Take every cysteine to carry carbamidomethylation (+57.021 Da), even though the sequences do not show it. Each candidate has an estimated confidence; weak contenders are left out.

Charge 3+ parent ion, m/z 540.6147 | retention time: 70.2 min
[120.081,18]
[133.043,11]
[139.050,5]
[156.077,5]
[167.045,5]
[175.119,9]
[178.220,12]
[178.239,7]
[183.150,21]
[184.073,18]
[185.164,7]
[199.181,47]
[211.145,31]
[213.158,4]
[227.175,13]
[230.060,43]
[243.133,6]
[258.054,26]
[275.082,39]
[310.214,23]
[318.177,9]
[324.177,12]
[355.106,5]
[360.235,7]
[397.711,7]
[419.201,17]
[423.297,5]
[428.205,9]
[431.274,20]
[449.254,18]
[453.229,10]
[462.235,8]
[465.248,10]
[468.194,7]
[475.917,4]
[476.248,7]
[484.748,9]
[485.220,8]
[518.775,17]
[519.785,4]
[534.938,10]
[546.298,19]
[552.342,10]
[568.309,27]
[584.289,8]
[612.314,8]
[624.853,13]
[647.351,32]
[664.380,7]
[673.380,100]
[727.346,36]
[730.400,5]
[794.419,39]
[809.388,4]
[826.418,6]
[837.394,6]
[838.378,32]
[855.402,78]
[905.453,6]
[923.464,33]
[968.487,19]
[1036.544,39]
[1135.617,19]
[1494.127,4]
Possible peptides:
#1 CNPLVLEFTDAGKR 90%
#2 CNPLVLEFTDAGRK 5%
More than one peptide fits the precursor and some of the fragments.
Chemical formula: C70H114N20O22S
Monoisotopic mass: 1618.8137 Da
Share of listed intensity explained: 63%
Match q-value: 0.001
Protein match: Putative envelope protein (env, G4V4Z0)
Taxon: Mus musculus
Measured neutral mass: 1618.822 Da
Annotation (best match): 120.081 imm. F, 133.043 a1, 175.119 y1, 183.150 internal PL-CO, 185.164 internal LV-CO, 211.145 internal PL, 213.158 internal LV, 243.133 internal LE, 258.054 b2-NH3, 275.082 b2, 310.214 internal PLV, 324.177 y6^2+, 355.106 b3-NH3, 360.235 y3, 397.711 y7^2+, 423.297 internal PLVL, 431.274 y4, 449.254 y12^3+, 453.229 y8-H2O^2+, 462.235 y8^2+, 468.194 b4-NH3, 485.220 b4, 518.775 y9^2+, 534.938 p-NH3^3+, 546.298 y5, 552.342 internal PLVLE, 568.309 y10^2+, 584.289 b5, 624.853 y11^2+, 647.351 y6, 664.380 y12-H2O^2+, 673.380 y12^2+, 730.400 y13^2+, 794.419 y7, 809.388 b7-NH3, 826.418 b7, 905.453 y8-H2O, 923.464 y8, 1036.544 y9, 1135.617 y10

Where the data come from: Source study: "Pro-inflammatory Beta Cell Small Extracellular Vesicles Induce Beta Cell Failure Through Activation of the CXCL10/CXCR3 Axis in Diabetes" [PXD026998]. The specimen is from Mus musculus. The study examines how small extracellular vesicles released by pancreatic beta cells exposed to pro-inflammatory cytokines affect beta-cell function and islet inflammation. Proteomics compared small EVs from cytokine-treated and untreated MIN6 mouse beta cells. The sample: strain: MIN6; material: small extracellular vesicles from beta cells. Digestion of the proteins employed trypsin. The instrument was Orbitrap Fusion Lumos, and the fragmentation method was HCD.